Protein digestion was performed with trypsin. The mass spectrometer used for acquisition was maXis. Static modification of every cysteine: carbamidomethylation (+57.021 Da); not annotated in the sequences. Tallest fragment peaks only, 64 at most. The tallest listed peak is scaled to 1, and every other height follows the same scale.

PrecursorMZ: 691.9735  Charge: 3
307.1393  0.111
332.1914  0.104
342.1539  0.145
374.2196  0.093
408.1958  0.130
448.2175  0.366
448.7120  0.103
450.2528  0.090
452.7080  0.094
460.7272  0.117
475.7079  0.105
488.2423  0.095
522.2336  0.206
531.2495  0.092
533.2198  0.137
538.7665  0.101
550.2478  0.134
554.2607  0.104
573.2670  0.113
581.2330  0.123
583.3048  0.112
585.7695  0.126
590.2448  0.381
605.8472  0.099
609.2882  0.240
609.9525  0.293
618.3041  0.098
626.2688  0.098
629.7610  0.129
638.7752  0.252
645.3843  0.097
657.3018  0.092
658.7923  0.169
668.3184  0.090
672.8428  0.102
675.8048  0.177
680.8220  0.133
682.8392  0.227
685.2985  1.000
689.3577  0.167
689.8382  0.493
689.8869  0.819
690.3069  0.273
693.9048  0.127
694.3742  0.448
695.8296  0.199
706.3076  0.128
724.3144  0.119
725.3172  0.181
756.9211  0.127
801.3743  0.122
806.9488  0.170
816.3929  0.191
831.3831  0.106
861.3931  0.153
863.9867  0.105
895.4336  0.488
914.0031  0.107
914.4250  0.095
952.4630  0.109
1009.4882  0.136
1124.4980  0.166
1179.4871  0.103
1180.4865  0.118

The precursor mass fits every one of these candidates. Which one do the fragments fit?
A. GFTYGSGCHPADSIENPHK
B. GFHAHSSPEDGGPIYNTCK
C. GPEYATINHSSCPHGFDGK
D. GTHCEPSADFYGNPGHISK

GFHAHSSPEDGGPIYNTCK (B). Matches (b and y ions) = 0 for A, 18 for B, 0 for C and 0 for D.

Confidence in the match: 99%
Peak annotations: y2 at 307.1393 | b3 at 342.1539 | y3 at 408.1958 | y7++ at 448.2175 | b9++ at 475.7079 | y4 at 522.2336 | b10++ at 533.2198 | b5 at 550.2478 | b12-H2O++ at 581.2330 | b12++ at 590.2448 | b13-H2O++ at 629.7610 | b13++ at 638.7752 | y12++ at 675.8048 | y5 at 685.2985 | b7-H2O at 706.3076 | b7 at 724.3144 | y7 at 895.4336 | y8 at 952.4630 | y9 at 1009.4882 | y10 at 1124.4980 | b12 at 1179.4871 | b12 isotope at 1180.4865